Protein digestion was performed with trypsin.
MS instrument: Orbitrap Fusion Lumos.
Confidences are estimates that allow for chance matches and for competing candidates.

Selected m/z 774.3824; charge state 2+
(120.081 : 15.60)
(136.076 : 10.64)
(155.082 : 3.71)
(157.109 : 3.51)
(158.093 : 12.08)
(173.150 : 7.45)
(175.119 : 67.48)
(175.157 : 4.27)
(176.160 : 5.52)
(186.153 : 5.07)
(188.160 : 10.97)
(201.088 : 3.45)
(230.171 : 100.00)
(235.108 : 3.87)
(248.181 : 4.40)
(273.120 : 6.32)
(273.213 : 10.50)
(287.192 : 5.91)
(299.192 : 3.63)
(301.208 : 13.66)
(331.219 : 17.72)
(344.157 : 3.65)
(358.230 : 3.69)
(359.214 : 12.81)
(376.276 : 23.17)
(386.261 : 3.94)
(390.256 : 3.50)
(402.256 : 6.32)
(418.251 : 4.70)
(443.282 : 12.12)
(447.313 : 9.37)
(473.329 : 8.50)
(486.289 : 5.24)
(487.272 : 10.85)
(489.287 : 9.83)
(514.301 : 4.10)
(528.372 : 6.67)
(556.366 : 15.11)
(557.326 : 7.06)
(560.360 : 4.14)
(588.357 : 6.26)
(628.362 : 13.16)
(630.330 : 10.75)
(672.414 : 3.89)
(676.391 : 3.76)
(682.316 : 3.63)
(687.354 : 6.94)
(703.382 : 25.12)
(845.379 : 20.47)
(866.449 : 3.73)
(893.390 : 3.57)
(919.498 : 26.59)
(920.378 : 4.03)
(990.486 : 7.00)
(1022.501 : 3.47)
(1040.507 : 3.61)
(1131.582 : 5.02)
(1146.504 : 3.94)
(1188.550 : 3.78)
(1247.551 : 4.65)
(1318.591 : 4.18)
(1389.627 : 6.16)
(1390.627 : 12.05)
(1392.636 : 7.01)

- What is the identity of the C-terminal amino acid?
  Arginine (R).

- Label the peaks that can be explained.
  175.12 -> y1+ +R; 682.32 -> y6+; 845.38 -> y7+ +Y; 1146.50 -> y10+ +SVD; 1247.55 -> y11+ +T; 301.21 -> b1+ +(tmt)-A; 402.26 -> b2+ +T; 489.29 -> b3+ +S; 588.36 -> b4+ +V; 703.38 -> b5+ +D; 866.45 -> b6+ +Y; 1040.51 -> b8+ +SS; 157.11 -> y1-H2O+; 158.09 -> y1-NH3+; 273.12 -> y2-NH3+; 344.16 -> y3-NH3+; 1022.50 -> b8-H2O+; 273.21 -> a1+; 560.36 -> a4+; 120.08 -> Imm-F; 136.08 -> Imm-Y; 230.17 -> whole tag

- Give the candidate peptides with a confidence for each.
  - (tmt)-ATSVDYSSFADR [0.99]
Probably co-isolated: (tmt)-TSPDGPYQVSLR, charge 2, m/z 774.92; its peaks: 418.25 -> b2+; 630.33 -> b4+; 687.35 -> b5+; 919.50 -> y8+; 1131.58 -> y10+